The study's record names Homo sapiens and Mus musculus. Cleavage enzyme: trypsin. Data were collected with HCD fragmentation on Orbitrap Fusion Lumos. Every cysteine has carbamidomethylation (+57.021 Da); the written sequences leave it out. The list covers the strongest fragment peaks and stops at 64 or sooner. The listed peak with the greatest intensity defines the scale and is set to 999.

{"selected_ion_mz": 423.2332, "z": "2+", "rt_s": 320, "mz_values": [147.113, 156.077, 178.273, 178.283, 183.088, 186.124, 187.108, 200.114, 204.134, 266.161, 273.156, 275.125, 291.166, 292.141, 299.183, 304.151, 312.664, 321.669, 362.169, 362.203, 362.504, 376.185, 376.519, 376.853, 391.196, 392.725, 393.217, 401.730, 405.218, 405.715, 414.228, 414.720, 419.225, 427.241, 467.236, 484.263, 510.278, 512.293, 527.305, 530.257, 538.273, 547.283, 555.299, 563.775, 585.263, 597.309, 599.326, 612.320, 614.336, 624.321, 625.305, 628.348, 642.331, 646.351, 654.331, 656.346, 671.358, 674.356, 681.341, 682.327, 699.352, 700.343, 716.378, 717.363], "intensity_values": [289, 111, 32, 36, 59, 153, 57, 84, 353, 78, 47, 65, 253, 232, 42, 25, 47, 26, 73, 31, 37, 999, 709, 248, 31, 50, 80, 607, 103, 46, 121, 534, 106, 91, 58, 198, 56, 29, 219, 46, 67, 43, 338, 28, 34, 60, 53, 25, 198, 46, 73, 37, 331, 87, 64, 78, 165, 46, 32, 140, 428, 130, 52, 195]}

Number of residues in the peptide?
It contains 8 residues.

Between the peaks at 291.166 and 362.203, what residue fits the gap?
Peak-to-peak difference 71.037; matches alanine (A), residue mass 71.037.

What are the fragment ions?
{"y1+": 147.113, "y2-H2O+": 186.124, "y2-NH3+": 187.108, "b1+": 200.114, "y2+": 204.134, "y3-H2O+": 273.156, "y3+": 291.166, "b2+": 299.183, "b6-H2O++": 312.664, "b6++": 321.669, "y4+": 362.203, "precursor-H2O++": 414.228, "precursor-NH3++": 414.720, "y5+": 419.225, "b3+": 427.241, "b4-NH3+": 467.236, "b4+": 484.263, "a5+": 527.305, "y6-NH3+": 530.257, "b5-NH3+": 538.273, "y6+": 547.283, "b5+": 555.299, "a6+": 614.336, "b6-H2O+": 624.321, "b6-NH3+": 625.305, "b6+": 642.331, "y7+": 646.351, "a7+": 671.358, "b7-H2O+": 681.341, "b7-NH3+": 682.327, "b7+": 699.352}

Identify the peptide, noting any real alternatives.
(carb)-RVQGASGK
Certainty: 0.90

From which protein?
RNA-binding protein 25 (RBM25, P49756, Homo sapiens), residues 118 to 125; the same sequence is also encoded elsewhere (other genes: 1).

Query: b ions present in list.
b1, b2, b3, b4, b5, b6 and b7.

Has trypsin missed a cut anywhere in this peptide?
1: after R1.

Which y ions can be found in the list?
y1, y2, y3, y4, y5, y6 and y7.